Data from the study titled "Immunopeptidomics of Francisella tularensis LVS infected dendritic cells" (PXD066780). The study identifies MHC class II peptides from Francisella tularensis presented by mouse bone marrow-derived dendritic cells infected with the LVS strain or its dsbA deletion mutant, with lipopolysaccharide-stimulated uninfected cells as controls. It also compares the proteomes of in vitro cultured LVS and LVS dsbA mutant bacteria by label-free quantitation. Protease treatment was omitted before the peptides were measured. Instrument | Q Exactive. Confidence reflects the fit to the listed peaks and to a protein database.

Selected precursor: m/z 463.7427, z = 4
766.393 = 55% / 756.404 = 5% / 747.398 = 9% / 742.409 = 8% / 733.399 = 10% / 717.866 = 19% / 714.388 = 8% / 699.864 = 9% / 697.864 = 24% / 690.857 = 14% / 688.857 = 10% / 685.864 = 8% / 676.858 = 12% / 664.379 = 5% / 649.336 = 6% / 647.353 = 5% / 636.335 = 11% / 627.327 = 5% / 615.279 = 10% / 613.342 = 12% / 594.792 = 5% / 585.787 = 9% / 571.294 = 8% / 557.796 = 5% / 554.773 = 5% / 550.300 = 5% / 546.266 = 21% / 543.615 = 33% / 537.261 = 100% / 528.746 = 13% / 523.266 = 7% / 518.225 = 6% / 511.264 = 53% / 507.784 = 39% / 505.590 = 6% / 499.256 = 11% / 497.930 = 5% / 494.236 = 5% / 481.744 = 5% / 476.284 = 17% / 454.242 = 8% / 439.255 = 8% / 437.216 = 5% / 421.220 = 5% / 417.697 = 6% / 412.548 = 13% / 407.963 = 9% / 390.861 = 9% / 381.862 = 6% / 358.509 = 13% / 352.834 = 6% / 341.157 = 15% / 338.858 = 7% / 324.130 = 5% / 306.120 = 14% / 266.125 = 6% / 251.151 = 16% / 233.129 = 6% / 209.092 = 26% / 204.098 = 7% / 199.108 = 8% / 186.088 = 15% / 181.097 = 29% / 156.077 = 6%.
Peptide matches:
- EKEDRRYNPPIIHQG (confidence 0.90)
Intensity explained: 34% | Bond coverage: 5 of 14 | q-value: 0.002 | Protein: C-C motif chemokine 6 (Ccl6, P27784) | Protein positions: 28-42 | Taxon: Mus musculus | Order taken from the database: E1-N8, P10-I11, Q14-G15
Peak identities: 186.088: y2-H2O | 204.098: y2 | 324.130: y3-NH3 | 341.157: y3 | 437.216: y4-NH3 | 454.242: y4 | 511.264: y9-NH3++ | 537.261: b8-H2O++ | 546.266: b8++ | 585.787: b9-H2O++ | 594.792: b9++ | 647.353: y6-NH3 | 664.379: y6 | 690.857: b11-H2O++ | 699.864: b11++ | 747.398: b12-H2O++ | 756.404: b12++